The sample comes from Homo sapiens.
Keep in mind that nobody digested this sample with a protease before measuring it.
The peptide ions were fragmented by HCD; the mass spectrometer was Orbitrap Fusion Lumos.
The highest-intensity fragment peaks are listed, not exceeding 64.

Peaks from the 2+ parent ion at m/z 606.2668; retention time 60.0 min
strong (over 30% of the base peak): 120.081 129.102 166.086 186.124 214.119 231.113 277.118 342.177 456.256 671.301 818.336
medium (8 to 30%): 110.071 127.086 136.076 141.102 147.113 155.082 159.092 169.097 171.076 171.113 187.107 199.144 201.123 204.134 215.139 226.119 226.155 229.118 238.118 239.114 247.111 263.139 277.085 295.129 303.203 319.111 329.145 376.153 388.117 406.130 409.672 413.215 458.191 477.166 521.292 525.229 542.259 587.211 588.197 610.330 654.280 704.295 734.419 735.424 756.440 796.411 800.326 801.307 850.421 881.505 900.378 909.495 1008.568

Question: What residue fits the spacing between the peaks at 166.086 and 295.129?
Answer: The interval measures 129.043 and matches glutamate (E), residue mass 129.043.

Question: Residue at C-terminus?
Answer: Phenylalanine, i.e. F.

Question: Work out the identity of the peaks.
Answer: 166.086 = y1 +F, 295.129 = y2 +E, 214.119 = b2 +NV, 342.177 = b3 +Q, 413.215 = b4 +A, 542.259 = b5 +E, 671.301 = b6 +E, 818.336 = b7 +M[+15.9949], 277.118 = y2-H2O, 525.229 = b5-NH3, 654.280 = b6-NH3, 800.326 = b7-H2O, 801.307 = b7-NH3, 900.378 = b8-NH3, 186.124 = a2, 201.123 = internal VE-CO, 229.118 = internal VE, 247.111 = internal M[+15.9949]V, 277.085 = internal EM[+15.9949], 329.145 = internal QAE, 376.153 = internal EM[+15.9949]V, 388.117 = internal EEM[+15.9949]-H2O, 406.130 = internal EEM[+15.9949], 458.191 = internal QAEE, 477.166 = internal AEEM[+15.9949], 120.081 = imm(F)

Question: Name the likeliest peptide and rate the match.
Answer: NVQAEEM[+15.9949]VEF [0.99]